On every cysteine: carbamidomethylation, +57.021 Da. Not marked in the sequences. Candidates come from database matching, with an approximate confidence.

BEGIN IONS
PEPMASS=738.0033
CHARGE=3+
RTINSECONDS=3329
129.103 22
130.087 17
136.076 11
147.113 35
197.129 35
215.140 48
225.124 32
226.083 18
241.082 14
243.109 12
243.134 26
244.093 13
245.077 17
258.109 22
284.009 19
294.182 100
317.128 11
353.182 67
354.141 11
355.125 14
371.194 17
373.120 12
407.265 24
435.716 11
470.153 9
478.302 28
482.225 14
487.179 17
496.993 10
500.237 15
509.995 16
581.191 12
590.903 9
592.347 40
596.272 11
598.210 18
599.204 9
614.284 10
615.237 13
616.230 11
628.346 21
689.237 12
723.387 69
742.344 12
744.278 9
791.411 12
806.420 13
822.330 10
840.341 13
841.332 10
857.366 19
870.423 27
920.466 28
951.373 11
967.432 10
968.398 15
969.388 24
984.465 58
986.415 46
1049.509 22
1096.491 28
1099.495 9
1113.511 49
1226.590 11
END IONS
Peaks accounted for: 147.113 is y1, 294.182 is y2, 407.265 is y3, 478.302 is y4, 592.347 is y5, 723.387 is y6, 870.423 is y7, 435.716 is y7^2, 984.465 is y8, 1113.511 is y9, 1226.590 is y10, 243.134 is b2, 371.194 is b3, 500.237 is b4, 614.284 is b5, 742.344 is b6, 857.366 is b7, 986.415 is b8, 1099.495 is b9, 129.103 is y1-H2O, 130.087 is y1-NH3, 806.420 is y7-CH4SO, 920.466 is y8-CH4SO, 967.432 is y8-NH3, 1049.509 is y9-CH4SO, 1096.491 is y9-NH3, 225.124 is b2-H2O, 353.182 is b3-H2O, 482.225 is b4-H2O, 596.272 is b5-H2O, 840.341 is b7-NH3, 968.398 is b8-H2O, 969.388 is b8-NH3, 215.140 is a2, 226.083 is internal EN-H2O, 243.109 is internal NQ, 244.093 is internal EN, 245.077 is internal DE, 258.109 is internal QE, 317.128 is internal MNA, 487.179 is internal ENQD
Leading candidate: ELQENQDEIENM[Oxidation]MNAIFK, fairly confident, 95%
Modifications: oxidation on M12 | Theoretical neutral mass: 2210.9824 Da | Precursor mass error: +2.6 ppm | Source protein: Cohesin subunit SA-2 (STAG2, Q8N3U4) | Taxon: Homo sapiens | Neutral mass: 2210.988 Da

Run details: Sample from Homo sapiens. Protein cleavage by trypsin. The fragmentation method was HCD.